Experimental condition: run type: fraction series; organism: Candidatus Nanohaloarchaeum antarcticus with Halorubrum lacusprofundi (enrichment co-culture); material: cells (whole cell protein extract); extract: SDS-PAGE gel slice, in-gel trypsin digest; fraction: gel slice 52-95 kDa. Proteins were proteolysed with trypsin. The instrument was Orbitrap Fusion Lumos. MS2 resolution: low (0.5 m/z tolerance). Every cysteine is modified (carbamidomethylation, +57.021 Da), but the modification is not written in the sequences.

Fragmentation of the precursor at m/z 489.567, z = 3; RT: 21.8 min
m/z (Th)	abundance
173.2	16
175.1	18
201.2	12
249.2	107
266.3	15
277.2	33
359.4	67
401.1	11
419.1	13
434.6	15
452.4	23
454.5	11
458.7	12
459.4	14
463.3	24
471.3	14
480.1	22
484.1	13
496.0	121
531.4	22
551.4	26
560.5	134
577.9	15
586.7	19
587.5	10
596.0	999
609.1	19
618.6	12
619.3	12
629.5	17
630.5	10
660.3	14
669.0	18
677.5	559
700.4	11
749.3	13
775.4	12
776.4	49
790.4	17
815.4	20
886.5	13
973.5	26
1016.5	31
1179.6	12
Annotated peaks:
mz,ion
596.0,y11++
677.5,y12++
560.5,y10++
496.0,y9++
249.2,a2
359.4,y6++
277.2,b2
973.5,y9-NH3
551.4,y10-H2O++
452.4,y8++
531.4,y4
815.4,y7-NH3
Match: IYAESADADRAER
How sure: 99%
Calculated mass: 1465.6797 Da
Explained intensity: 81%
Observed mass: 1465.679 Da
Order not shown by the fragments: A6-D7, A8-D9, R10-R13